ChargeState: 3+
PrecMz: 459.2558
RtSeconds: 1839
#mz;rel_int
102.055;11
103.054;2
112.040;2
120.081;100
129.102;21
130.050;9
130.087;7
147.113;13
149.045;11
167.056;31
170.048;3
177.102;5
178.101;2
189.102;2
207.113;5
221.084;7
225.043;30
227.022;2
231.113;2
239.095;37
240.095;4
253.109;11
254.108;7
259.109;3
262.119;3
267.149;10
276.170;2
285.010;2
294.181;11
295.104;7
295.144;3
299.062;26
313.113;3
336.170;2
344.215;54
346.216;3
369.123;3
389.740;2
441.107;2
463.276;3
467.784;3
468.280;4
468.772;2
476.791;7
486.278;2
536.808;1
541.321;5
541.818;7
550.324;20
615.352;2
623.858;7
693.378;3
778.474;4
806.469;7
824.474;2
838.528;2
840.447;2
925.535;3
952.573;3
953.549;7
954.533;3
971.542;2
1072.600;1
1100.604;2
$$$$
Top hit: [Acetyl]-SFFNFRKIFK - 99%
Chemical formula: C69H98N16O14; Protein: STE20-like serine/threonine-protein kinase (SLK, Q9H2G2); Species: Homo sapiens; Precursor neutral mass: 1374.746 Da
Fragment ions: {"120.081": "F immonium", "129.102": "y1-18", "550.324": "y8^2+", "147.113": "y1", "294.181": "y2", "102.055": "a1", "130.050": "b1", "476.791": "y7^2+", "623.858": "y9^2+", "130.087": "y1-17", "468.280": "y7-17^2+", "952.573": "y7", "259.109": "b2-18", "276.170": "y2-18", "838.528": "y6", "615.352": "y9-17^2+"}

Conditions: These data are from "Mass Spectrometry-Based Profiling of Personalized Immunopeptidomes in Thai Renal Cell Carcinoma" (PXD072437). The sample material stems from Homo sapiens. Experimental condition: material: kidney tumour tissue; clinical group: renal cell carcinoma; extract: HLA class I immunopeptides (W6/32 immunoprecipitation); fraction: 10. Prep note: protease digestion skipped. The spectra were recorded on Q Exactive HF.